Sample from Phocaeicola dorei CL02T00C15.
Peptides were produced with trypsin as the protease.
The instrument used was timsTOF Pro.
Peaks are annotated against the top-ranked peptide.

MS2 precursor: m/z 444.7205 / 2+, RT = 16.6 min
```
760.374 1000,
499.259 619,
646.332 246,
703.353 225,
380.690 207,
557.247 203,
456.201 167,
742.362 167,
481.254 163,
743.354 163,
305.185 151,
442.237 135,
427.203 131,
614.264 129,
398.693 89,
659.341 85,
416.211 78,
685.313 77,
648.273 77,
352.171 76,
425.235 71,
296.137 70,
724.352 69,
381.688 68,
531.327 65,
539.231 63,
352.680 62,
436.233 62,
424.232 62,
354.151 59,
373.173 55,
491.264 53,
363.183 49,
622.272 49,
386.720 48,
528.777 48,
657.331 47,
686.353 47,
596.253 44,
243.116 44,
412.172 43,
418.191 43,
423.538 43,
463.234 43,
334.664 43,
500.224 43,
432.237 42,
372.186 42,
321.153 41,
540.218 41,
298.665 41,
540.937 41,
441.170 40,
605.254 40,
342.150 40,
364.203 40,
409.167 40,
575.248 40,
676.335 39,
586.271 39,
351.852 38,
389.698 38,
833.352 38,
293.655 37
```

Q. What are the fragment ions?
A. {"y3": 305.185, "y4": 442.237, "y5": 499.259, "y6": 646.332, "y7": 703.353, "y8": 760.374, "y8^2+": 380.690, "y9^2+": 416.211, "b8": 685.313, "y4-H2O": 424.232, "y5-H2O": 481.254, "y8-H2O": 742.362, "y8-NH3": 743.354, "internal GHT": 296.137}

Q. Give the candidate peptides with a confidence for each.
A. GAGGFGHTGK 99%

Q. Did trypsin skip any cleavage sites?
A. Missed sites: 0.

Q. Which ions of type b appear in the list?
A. b8.

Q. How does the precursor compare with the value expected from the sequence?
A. The theoretical value, m/z 444.7198, yields a relative error of +1.7 ppm.

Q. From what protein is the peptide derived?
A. Deoxyuridine 5'-triphosphate nucleotidohydrolase (dut, A0AA95HM11), residues 134 to 143.